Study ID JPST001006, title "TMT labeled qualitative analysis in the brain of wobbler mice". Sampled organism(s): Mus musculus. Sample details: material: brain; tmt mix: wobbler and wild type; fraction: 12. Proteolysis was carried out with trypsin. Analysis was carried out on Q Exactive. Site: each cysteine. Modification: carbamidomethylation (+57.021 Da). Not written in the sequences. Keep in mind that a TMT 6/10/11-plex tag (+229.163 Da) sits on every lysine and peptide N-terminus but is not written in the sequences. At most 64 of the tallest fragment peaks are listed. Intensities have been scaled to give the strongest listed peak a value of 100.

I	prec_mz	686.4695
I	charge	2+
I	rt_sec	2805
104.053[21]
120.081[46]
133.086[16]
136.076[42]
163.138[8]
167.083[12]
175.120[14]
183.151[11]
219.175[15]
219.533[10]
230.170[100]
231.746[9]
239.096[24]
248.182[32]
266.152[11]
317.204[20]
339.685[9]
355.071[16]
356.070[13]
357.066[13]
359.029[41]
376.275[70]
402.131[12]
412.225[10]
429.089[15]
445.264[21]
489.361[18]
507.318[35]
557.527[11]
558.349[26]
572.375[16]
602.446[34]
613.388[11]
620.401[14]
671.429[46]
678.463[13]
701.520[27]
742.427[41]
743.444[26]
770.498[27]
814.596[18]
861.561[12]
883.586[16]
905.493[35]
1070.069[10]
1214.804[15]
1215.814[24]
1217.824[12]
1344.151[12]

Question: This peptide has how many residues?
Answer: Its length is 8 residues.

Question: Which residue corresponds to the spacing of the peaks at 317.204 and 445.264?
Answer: The step is 128.060; glutamine (Q) has residue mass 128.059 and matches it.

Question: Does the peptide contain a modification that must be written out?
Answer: No, none.

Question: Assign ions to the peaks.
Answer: 376.275 y1 +K; 489.361 y2 +L; 602.446 y3 +L; 701.520 y4 +V; 814.596 y5 +I; 317.204 b1 +S; 445.264 b2 +Q; 558.349 b3 +L; 671.429 b4 +I; 770.498 b5 +V; 883.586 b6 +L; 230.170 cleaved tag

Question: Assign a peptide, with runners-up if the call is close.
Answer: SQLIVLLK
Conf.: 99%

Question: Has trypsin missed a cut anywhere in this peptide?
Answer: None present.